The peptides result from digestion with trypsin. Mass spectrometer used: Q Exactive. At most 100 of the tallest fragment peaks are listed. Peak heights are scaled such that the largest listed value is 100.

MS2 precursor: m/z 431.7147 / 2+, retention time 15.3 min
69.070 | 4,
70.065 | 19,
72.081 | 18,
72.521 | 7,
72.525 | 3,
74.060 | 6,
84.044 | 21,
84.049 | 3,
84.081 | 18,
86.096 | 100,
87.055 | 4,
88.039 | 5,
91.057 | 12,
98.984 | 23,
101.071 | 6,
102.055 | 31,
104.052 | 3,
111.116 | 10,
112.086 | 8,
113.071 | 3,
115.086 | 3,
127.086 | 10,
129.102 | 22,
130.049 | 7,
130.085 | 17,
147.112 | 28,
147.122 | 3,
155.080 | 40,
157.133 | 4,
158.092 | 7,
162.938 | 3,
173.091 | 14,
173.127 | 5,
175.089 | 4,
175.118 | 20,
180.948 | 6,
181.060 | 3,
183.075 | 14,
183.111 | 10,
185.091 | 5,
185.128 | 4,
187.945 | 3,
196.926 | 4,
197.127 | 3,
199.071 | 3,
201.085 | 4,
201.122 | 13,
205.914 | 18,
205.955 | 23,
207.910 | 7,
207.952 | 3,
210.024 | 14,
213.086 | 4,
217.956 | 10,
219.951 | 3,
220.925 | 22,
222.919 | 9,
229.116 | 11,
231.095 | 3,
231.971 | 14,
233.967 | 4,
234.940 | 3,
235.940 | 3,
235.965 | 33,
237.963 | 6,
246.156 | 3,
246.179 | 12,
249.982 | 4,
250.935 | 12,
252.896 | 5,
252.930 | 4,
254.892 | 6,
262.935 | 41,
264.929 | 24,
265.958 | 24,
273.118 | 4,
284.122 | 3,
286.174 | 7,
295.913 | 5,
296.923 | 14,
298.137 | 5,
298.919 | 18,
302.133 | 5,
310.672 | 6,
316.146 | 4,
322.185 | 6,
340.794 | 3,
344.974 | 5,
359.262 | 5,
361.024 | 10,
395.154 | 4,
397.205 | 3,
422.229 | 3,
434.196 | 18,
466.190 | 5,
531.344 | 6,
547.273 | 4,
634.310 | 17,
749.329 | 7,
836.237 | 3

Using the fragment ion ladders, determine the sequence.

Converting the precursor at m/z 431.7147 (2+) to neutral mass gives 861.415 Da.

y series (read from the C-terminus; start 19.018, water plus a proton):
y1 175.118: +156.100 = R
y? 434.196: +259.078 = a gap that this step does not resolve
y? 547.273: +113.077 = L/I
y? 634.310: +87.037 = S
y? 749.329: +115.019 = D
Intact peptide (MH+) less the final y ion: 113.09 = L/I

b ions in order from the N-terminus, measured from a proton (1.007):
b2 229.116: +228.109 = possibly D + L/I, or E + V, or M + P
b3 316.146: +87.030 = S

Reading, N- to C-terminus: LDSL{259.078}R (unresolved stretches are given as masses). L = Leu or Ile.

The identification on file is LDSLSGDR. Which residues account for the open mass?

SGD weighs 259.080, for the gap of 259.078.
Peptide mass: 861.419 Da (calculated).

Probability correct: 98%
Labelled peaks:
imm(L/I): 86.096
imm(D): 88.039
imm(R-NH3): 112.086
y1-NH3: 158.092
y1: 175.118
a2: 201.122
b2: 229.116
y2-NH3: 273.118
b3-H2O: 298.137
b3: 316.146
y4: 434.196
y5: 547.273
y6: 634.310
y7: 749.329